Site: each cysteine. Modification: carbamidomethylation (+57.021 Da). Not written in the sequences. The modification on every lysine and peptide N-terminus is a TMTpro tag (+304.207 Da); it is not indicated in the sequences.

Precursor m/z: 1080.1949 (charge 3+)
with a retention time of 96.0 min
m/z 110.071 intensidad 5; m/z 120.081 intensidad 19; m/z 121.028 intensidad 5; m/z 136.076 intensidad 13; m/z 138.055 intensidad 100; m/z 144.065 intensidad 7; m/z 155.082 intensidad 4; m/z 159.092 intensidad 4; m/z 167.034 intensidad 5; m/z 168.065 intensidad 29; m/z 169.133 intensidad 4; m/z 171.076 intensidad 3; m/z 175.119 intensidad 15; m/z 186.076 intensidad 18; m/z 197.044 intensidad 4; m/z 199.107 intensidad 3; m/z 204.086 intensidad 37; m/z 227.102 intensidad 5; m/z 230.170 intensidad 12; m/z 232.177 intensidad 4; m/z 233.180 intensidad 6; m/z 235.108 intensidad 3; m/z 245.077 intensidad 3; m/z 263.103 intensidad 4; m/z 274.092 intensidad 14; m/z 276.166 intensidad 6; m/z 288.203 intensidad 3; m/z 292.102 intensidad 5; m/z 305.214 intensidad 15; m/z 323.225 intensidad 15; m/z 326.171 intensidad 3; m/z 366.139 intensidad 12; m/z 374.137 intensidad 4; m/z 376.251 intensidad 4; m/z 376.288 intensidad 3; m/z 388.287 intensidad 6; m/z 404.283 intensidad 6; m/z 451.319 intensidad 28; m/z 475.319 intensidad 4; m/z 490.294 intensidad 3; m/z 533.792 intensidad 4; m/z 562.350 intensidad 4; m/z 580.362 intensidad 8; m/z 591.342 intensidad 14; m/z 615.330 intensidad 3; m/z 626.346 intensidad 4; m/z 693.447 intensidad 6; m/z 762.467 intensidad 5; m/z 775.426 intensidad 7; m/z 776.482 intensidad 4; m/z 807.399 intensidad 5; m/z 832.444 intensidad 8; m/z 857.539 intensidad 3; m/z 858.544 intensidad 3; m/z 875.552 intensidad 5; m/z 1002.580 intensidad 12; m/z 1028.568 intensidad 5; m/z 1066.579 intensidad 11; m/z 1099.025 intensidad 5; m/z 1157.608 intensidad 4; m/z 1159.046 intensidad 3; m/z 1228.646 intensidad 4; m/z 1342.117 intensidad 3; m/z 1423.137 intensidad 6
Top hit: ANTPSGPVEAFDFDEYQPEM(+15.99)LEK
Certainty: favoured
Runners-up: ANTPSGPVEAFDFDEYQP(+15.99)EMLEK - outside chance
Ion assignments under the best match:
120.081 Imm-F
136.076 Imm-Y
305.214 whole tag
326.171 int. PVE
374.137 int. PEM(+15.99)
376.251 b(1)
451.319 y(1)
490.294 b(2)
533.792 y(6)(2+)
562.350 y(2)-H2O
580.362 y(2)
591.342 b(3)
693.447 y(3)
775.426 b(5)
776.482 y(4)-CH4SO
832.444 b(6)
1002.580 y(6)-CH4SO
1028.568 b(8)
1066.579 y(6)
1157.608 b(9)
1228.646 b(10)

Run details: Species of origin: Homo sapiens. The peptides come from proteins digested with trypsin. Setup: Orbitrap Exploris 480, HCD.